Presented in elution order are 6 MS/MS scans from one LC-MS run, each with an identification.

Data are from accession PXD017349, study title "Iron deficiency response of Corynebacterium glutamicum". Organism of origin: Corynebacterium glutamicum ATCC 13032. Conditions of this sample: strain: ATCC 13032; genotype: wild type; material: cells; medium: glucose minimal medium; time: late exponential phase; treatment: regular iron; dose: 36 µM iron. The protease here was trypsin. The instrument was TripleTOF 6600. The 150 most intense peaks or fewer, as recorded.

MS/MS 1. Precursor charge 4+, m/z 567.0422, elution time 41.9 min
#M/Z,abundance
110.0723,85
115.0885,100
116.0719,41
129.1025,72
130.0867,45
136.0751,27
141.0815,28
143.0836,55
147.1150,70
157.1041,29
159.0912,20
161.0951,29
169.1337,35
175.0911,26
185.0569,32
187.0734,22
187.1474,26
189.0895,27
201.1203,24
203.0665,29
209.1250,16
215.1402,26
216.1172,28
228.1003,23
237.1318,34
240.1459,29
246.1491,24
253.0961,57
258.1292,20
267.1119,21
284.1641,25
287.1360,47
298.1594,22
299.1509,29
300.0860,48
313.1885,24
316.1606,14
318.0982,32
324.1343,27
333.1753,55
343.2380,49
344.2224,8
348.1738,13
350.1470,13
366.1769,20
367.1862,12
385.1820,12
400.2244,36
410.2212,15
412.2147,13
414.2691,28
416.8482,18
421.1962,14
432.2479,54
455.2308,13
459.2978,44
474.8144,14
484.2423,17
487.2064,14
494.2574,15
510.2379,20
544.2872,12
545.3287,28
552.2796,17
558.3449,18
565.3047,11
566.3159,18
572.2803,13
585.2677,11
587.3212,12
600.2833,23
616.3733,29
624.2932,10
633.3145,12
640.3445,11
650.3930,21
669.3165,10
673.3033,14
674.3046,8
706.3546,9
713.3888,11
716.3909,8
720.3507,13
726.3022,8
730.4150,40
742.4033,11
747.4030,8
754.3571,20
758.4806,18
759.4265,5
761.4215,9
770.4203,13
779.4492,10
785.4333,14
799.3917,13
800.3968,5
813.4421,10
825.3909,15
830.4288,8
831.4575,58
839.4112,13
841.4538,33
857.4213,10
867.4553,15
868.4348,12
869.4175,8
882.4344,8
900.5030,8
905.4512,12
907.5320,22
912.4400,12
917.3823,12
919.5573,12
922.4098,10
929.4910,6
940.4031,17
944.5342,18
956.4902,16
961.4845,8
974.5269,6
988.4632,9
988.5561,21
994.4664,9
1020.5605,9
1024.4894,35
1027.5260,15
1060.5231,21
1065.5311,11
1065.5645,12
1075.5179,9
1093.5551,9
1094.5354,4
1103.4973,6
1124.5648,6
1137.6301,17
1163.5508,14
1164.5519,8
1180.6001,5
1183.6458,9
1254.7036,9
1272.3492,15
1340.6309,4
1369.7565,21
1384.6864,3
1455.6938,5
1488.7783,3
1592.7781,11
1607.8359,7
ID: AADSDLSVHDAYLKEHVAPVK
ID confidence: highly likely, 90%
Precursor error: -1.8 ppm
Cleavages seen: 8 of 20
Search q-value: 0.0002
Taxon: Corynebacterium glutamicum
Marked peaks: 115.0885 a2, 110.0723 H immonium, 129.1025 y1-H2O, 147.1150 y1, 143.0836 b2, 343.2380 y3, 130.0867 y1-NH3, 414.2691 y4, 324.1343 internal HDA, 136.0751 Y immonium, 907.5320 y8, 650.3930 y6, 1369.7565 y12, 366.1769 internal EHV, 799.3917 b15-H2O^2, 779.4492 y7, 761.4215 y7-H2O, 1340.6309 b13-H2O, 1488.7783 y13-H2O
Likely also present: STLTNALVGEK, 2+, precursor 566.81. Ions: 189.0895 b2, 432.2479 y4, 545.3287 y5, 616.3733 y6, 730.4150 y7, 831.4575 y8

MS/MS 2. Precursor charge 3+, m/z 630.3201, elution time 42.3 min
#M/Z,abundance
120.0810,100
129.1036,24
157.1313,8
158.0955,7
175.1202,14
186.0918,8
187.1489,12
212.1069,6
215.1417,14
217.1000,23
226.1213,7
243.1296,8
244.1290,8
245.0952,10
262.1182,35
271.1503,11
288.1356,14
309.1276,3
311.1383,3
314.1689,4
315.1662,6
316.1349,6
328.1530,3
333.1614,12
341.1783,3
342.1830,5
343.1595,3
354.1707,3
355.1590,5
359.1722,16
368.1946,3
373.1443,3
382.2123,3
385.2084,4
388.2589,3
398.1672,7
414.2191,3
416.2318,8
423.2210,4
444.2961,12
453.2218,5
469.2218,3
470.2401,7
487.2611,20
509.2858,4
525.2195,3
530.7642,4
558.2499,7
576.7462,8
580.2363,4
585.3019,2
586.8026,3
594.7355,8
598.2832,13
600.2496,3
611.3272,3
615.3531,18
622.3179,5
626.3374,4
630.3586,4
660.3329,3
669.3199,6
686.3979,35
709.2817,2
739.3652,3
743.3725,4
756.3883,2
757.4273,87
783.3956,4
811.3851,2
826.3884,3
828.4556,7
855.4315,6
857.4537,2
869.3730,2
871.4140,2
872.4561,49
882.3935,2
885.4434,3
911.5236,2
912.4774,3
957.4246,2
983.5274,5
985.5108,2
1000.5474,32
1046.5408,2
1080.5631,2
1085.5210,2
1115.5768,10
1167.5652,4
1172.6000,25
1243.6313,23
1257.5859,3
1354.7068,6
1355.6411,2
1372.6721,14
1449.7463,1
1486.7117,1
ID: FNAAIEAGDKDAAQAQLR
ID confidence: almost certain, 99%
Precursor error: -2.9 ppm
Cleavages seen: 13 of 17
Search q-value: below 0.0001
Taxon: Corynebacterium glutamicum
Marked peaks: 120.0810 F immonium, 757.4273 y7, 872.4561 y8, 262.1182 b2, 686.3979 y6, 1000.5474 y9, 1172.6000 y11, 1243.6313 y12, 615.3531 y5, 175.1202 y1, 1372.6721 y13, 333.1614 b3, 1115.5768 y10, 245.0952 b2-NH3, 244.1290 internal DK, 158.0955 y1-NH3, 558.2499 b11-NH3^2, 855.4315 y8-NH3, 316.1349 b3-NH3, 315.1662 internal KDA, 622.3179 y12^2, 983.5274 y9-NH3, 314.1689 internal AIE, 385.2084 internal AAIE, 743.3725 y14^2, 586.8026 y11^2, 1257.5859 b13-NH3, 1355.6411 y13-NH3

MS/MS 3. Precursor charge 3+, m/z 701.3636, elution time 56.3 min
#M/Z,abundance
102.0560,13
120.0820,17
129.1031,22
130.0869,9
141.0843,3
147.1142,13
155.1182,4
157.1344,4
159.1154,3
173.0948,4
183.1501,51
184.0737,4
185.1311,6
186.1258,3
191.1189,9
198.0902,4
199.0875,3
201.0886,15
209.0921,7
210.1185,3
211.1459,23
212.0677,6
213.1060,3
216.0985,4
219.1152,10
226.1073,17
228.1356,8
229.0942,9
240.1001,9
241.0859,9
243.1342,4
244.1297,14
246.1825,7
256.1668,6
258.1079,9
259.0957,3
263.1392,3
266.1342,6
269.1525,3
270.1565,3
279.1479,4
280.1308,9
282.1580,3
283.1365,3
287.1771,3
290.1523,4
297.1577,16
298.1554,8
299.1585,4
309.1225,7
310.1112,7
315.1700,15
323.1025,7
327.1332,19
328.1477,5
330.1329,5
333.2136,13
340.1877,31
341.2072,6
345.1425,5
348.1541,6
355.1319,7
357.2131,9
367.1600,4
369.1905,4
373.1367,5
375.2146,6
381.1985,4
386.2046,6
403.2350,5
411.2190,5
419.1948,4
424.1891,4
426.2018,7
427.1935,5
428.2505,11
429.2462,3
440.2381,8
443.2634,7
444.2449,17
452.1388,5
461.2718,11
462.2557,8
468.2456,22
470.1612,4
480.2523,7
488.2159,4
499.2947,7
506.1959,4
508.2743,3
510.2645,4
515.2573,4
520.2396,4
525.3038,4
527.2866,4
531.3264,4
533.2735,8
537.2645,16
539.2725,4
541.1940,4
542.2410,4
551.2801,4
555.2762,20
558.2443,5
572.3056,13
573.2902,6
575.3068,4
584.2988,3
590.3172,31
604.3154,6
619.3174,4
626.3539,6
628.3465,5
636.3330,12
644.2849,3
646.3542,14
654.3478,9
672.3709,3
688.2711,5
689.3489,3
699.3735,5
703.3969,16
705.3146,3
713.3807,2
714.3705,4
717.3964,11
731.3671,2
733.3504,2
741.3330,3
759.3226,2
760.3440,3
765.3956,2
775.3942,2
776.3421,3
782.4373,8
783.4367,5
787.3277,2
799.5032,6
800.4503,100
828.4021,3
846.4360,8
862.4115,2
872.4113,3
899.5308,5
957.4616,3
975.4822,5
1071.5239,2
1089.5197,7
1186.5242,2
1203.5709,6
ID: DKAIAFAEENNVPIEQSVK
ID confidence: almost certain, 99%
Precursor error: -0.1 ppm
Cleavages seen: 17 of 18
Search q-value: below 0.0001
Taxon: Corynebacterium glutamicum
Marked peaks: 800.4503 y7, 340.1877 internal PIE, 590.3172 y5, 468.2456 internal PIEQ, 129.1031 y1-H2O, 555.2762 internal PIEQS, 327.1332 internal EQS-H2O, 120.0820 F immonium, 444.2449 y4-NH3, 297.1577 b3-H2O, 703.3969 y6, 315.1700 b3, 646.3542 b6, 244.1297 b2, 333.2136 y3, 147.1142 y1, 102.0560 E immonium, 572.3056 y5-H2O, 428.2505 b4, 717.3964 b7, 461.2718 y4, 130.0869 y1-NH3, 654.3478 internal PIEQSV, 846.4360 b8, 782.4373 y7-H2O, 246.1825 y2, 1089.5197 b10, 443.2634 y4-H2O, 499.2947 b5, 1203.5709 b11, 348.1541 internal FAE, 256.1668 internal AIA, 573.2902 y5-NH3, 899.5308 y8, 330.1329 internal AEE, 975.4822 b9, 783.4367 y7-H2O 13C, 373.1367 internal EEN, 699.3735 b7-H2O, 628.3465 b6-H2O, 345.1425 internal EQS, 403.2350 internal AIAF, 411.2190 b4-NH3, 290.1523 internal AFA, 419.1948 internal AFAE, 287.1771 a3, 957.4616 b9-H2O, 1071.5239 b10-H2O, 1186.5242 b11-NH3

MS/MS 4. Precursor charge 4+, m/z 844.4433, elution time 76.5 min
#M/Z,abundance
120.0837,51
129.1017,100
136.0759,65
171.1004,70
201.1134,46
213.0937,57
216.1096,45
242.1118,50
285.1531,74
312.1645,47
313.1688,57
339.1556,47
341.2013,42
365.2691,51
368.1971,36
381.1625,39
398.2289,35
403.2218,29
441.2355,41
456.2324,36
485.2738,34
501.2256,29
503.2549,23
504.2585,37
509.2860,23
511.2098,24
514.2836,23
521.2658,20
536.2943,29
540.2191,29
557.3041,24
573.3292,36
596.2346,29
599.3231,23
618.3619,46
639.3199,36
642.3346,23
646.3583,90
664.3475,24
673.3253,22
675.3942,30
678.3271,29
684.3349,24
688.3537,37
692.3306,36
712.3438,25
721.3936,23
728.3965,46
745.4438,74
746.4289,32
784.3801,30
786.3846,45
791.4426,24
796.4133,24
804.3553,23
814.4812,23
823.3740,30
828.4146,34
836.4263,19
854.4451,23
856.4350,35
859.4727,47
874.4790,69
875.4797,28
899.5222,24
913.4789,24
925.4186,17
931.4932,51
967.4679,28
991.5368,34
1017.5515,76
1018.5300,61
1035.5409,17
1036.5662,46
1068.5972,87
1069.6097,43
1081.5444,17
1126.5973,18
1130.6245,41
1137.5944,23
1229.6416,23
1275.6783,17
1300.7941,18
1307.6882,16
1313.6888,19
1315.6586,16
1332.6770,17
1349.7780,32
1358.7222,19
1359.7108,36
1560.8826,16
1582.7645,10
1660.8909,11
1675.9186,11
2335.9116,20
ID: RGGYVLVEGSKETPDVILMGSGSEVQLAVNAAK
ID confidence: highly likely, 90%
Precursor error: -3.3 ppm
Cleavages seen: 10 of 32
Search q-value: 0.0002
Taxon: Corynebacterium glutamicum
Marked peaks: 129.1017 y1-H2O, 646.3583 b6, 745.4438 b7, 285.1531 internal AVN, 874.4790 b8, 136.0759 Y immonium, 1018.5300 b10, 931.4932 b9, 728.3965 b7-NH3, 786.3846 b15-NH3^2, 573.3292 y6, 1359.7108 b13-NH3, 485.2738 y5-NH3, 991.5368 b29^3, 403.2218 y4, 875.4797 b8 13C, 913.4789 b9-H2O, 814.4812 y8, 854.4451 b25^3, 1313.6888 y14-NH3, 1358.7222 b13-H2O, 1275.6783 b12, 1035.5409 y30^3, 1315.6586 y26^2

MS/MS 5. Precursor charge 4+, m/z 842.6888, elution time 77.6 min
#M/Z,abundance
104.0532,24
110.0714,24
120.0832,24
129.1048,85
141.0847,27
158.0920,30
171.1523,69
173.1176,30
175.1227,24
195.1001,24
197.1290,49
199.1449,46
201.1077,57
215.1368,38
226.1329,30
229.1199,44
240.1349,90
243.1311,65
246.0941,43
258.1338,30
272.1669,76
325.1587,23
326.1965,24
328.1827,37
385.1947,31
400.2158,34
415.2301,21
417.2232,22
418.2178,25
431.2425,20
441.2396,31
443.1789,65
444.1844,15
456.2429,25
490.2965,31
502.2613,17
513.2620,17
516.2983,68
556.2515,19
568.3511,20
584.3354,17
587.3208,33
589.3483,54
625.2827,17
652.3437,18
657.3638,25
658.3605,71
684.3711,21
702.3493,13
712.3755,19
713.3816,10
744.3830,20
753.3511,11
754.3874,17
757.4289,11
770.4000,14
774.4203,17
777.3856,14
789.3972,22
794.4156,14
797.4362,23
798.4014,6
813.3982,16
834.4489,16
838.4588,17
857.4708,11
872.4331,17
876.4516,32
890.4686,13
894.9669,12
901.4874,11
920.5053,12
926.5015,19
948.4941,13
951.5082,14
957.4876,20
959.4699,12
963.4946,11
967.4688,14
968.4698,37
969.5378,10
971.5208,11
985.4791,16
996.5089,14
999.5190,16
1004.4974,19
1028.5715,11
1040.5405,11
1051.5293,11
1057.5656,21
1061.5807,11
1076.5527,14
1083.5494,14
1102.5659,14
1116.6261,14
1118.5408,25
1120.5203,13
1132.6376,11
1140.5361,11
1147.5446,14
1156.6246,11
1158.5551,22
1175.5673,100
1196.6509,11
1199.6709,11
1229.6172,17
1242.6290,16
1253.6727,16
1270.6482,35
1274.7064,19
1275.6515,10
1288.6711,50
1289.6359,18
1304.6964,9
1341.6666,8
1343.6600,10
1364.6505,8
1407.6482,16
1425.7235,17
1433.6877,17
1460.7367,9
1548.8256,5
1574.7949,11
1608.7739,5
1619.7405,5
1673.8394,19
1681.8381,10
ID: VVEILEKPTEDINTITFHLGNGASMAAVQGGR
ID confidence: highly likely, 90%
Precursor error: +0.6 ppm
Cleavages seen: 16 of 31
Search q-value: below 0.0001
Taxon: Corynebacterium glutamicum
Marked peaks: 1175.5673 y13, 658.3605 y7, 171.1523 a2, 516.2983 y5, 443.1789 internal PTED, 1288.6711 y14, 199.1449 b2, 328.1827 b3, 1270.6482 y14-H2O, 587.3208 y6, 876.4516 y9, 158.0920 y1-NH3, 1118.5408 y12, 104.0532 M immonium, 175.1227 y1, 110.0714 H immonium, 120.0832 F immonium, 789.3972 y8, 1158.5551 y13-NH3, 417.2232 y4, 1004.4974 y11, 1673.8394 y17, 1425.7235 y15, 1253.6727 b11, 444.1844 internal PTED 13C, 951.5082 b27^3, 1116.6261 b20-H2O^2, 963.4946 b17-NH3^2, 1040.5405 b18^2

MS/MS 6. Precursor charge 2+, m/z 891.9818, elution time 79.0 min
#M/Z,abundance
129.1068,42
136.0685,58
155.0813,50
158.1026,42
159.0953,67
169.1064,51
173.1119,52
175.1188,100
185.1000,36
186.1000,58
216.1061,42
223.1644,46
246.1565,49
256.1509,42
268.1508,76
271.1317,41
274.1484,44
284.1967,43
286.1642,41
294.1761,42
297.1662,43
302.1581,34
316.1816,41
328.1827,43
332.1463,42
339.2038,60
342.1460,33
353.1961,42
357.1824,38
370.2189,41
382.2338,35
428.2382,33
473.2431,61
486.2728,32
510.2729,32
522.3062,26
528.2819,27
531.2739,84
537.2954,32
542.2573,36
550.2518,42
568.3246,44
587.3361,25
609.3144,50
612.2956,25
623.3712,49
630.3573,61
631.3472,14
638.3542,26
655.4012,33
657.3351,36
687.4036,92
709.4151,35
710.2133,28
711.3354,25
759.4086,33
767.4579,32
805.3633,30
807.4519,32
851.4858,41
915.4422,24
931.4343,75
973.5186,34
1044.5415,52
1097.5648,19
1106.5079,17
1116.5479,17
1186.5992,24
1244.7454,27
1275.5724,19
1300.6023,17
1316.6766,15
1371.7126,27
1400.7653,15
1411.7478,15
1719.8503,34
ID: ATLPTIAAIGDLDGVEAR
ID confidence: highly likely, 90%
Precursor error: -1.8 ppm
Cleavages seen: 7 of 17
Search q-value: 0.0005
Taxon: Corynebacterium glutamicum
Marked peaks: 175.1188 y1, 931.4343 y9, 1044.5415 y10, 155.0813 b2-H2O, 246.1565 y2, 357.1824 y3-H2O, 759.4086 y7, 1186.5992 y12, 1097.5648 y11-H2O, 1400.7653 y14